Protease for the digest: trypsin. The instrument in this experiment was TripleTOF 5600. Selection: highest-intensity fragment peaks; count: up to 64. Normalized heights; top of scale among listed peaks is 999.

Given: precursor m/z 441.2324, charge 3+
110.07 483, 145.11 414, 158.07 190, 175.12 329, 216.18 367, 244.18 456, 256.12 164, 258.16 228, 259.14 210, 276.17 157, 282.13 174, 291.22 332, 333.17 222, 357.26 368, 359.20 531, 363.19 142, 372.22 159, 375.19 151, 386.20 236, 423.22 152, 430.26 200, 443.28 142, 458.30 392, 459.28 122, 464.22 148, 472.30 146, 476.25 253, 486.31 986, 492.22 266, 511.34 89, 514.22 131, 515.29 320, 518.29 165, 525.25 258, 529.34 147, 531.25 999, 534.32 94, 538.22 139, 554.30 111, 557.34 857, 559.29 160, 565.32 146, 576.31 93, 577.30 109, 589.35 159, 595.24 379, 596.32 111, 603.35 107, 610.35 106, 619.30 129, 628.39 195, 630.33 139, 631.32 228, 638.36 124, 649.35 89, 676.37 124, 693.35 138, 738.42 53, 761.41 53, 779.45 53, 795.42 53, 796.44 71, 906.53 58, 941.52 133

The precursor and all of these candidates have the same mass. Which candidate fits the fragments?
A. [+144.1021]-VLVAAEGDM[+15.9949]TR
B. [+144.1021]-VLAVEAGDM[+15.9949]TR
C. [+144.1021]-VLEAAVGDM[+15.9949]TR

Answer: C

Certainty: 0.99
Peak assignments: y1 at 175.12, y2 at 276.17, y4 at 538.22, y5 at 595.24, b1 at 244.18, b2 at 357.26, b3 at 486.31, b4 at 557.34, b5 at 628.39, y2-NH3 at 259.14, y3-CH4SO at 359.20, y10-NH3²⁺ at 531.25, cleaved tag at 145.11